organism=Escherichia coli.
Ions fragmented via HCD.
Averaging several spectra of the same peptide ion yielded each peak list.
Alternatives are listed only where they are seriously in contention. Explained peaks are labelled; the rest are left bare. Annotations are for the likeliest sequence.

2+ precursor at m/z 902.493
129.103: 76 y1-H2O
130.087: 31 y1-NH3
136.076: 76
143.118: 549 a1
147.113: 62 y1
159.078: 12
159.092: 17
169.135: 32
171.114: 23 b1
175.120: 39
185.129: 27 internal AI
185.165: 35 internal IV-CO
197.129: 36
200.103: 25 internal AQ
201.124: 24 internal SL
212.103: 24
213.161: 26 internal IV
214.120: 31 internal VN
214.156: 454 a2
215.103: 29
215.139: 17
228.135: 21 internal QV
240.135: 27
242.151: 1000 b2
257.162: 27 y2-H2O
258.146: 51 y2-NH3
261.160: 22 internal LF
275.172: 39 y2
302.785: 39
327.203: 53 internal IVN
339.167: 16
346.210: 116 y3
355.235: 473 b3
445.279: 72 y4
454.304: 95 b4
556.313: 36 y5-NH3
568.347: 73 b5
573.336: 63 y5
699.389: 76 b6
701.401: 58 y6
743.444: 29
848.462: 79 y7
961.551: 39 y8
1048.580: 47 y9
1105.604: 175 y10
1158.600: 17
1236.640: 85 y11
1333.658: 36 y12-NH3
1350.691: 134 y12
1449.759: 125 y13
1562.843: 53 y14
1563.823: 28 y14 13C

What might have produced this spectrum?
* [+57.0215]-IAIVNMGSLFQQVAQK, 0.99

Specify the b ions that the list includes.
b1, b2, b3, b4, b5 and b6.

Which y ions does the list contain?
y1, y2, y3, y4, y5, y6, y7, y8, y9, y10, y11, y12, y13 and y14.